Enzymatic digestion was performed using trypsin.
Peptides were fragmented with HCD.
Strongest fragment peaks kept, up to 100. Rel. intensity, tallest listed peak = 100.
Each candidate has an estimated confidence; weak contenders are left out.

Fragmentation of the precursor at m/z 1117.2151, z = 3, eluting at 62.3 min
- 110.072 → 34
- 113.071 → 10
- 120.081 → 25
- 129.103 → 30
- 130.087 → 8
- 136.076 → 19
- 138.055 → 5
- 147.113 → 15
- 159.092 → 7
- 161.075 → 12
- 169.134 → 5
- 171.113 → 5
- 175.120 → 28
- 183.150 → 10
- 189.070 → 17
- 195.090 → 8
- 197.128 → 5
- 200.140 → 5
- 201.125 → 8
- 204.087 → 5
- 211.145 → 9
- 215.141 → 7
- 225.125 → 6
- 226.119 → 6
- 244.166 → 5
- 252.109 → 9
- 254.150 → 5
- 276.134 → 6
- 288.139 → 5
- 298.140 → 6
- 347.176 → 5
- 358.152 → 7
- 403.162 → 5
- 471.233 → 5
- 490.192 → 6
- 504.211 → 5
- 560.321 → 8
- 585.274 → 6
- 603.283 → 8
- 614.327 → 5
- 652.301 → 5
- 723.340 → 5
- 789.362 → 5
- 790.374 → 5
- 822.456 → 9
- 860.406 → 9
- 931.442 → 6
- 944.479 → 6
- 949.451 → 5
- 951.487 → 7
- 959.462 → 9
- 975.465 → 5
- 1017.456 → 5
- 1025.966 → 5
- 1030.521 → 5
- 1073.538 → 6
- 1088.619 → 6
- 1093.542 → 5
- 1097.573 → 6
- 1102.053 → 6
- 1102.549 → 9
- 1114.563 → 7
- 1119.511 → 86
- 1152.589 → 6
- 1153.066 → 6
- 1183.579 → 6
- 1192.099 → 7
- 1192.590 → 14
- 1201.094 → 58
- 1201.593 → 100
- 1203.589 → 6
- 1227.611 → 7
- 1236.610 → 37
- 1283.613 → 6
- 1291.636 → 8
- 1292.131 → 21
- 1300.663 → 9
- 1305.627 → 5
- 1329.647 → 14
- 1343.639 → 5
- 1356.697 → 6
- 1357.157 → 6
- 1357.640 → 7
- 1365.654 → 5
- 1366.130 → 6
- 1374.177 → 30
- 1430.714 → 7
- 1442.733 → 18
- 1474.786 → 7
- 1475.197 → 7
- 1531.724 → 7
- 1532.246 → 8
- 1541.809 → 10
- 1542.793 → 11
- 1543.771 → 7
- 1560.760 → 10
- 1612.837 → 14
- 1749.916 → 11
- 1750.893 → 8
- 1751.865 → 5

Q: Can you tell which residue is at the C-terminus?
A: R = arginine.

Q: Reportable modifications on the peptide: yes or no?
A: No.

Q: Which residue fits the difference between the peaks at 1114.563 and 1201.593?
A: The step is 87.030; serine (S) has residue mass 87.032 and matches it.

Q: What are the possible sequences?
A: GMVDSLFQAPTGTGTHHAVLQSYEYVSQGLR
Match probability: 99%

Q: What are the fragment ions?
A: [(110.072, "imm(H)"), (120.081, "imm(F)"), (136.076, "imm(Y)"), (161.075, "a2"), (171.113, "internal AV"), (175.120, "y1"), (189.070, "b2"), (201.125, "internal SL"), (276.134, "internal FQ"), (288.139, "b3"), (403.162, "b4"), (490.192, "b5"), (560.321, "y5"), (585.274, "b6-H2O"), (603.283, "b6"), (822.456, "y7"), (860.406, "b8-H2O"), (931.442, "b9-H2O"), (949.451, "b9"), (951.487, "y8"), (1073.538, "y19²⁺"), (1093.542, "y20-NH3²⁺"), (1102.053, "y20²⁺"), (1102.549, "y20²⁺ M+1"), (1114.563, "y9"), (1152.589, "y21²⁺"), (1183.579, "y10-H2O"), (1192.099, "y22-H2O²⁺"), (1192.590, "y22-NH3²⁺"), (1201.094, "y22²⁺"), (1201.593, "y10"), (1227.611, "y23-H2O²⁺"), (1236.610, "y23²⁺"), (1291.636, "y24-H2O²⁺"), (1292.131, "y24-NH3²⁺"), (1300.663, "y24²⁺"), (1305.627, "b13"), (1329.647, "y11"), (1365.654, "y25-NH3²⁺"), (1374.177, "y25²⁺"), (1430.714, "y26²⁺"), (1442.733, "y12"), (1531.724, "b29²⁺"), (1541.809, "y13"), (1612.837, "y14"), (1749.916, "y15")]

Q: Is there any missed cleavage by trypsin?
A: Missed sites: 0.

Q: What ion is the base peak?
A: The ion y10 gives the peak at m/z 1201.593; it corresponds to the last 10 residues (SYEYVSQGLR), charge 1+.